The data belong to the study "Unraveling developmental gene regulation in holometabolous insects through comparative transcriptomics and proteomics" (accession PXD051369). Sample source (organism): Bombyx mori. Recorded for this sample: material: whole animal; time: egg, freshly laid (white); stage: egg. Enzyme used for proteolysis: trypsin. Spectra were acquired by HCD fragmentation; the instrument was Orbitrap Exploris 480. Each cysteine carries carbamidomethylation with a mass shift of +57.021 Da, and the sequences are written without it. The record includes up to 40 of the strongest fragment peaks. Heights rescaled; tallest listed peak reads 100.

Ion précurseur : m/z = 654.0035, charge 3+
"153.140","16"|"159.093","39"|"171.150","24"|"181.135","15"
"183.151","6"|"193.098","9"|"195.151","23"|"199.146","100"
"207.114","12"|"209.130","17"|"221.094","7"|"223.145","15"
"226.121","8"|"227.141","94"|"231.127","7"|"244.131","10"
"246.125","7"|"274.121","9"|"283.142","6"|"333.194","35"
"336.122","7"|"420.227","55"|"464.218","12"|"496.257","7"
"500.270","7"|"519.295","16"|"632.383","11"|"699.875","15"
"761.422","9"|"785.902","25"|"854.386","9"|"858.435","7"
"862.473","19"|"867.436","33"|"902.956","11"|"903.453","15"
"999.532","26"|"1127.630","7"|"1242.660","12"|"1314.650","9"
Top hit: [+42.0106]-IAYGDGVDKHTELVSWK
Posterior probability: 80%
Peak labels:
  159.093 imm. W
  193.098 internal-YG-28
  199.146 a2
  209.130 b2-18
  221.094 internal-YG
  227.141 b2
  244.131 internal-DK
  246.125 internal-SW-28
  274.121 internal-SW
  333.194 y2
  336.122 internal-YGD
  420.227 y3
  496.257 internal-KHTE
  500.270 y8(2+)
  519.295 y4
  632.383 y5
  699.875 y12(2+)
  761.422 y6
  785.902 y14(2+)
  858.435 y15-18(2+)
  862.473 y7
  867.436 y15(2+)
  902.956 y16(2+)
  903.453 y16(2+) 13C
  999.532 y8
  1127.630 y9
  1242.660 y10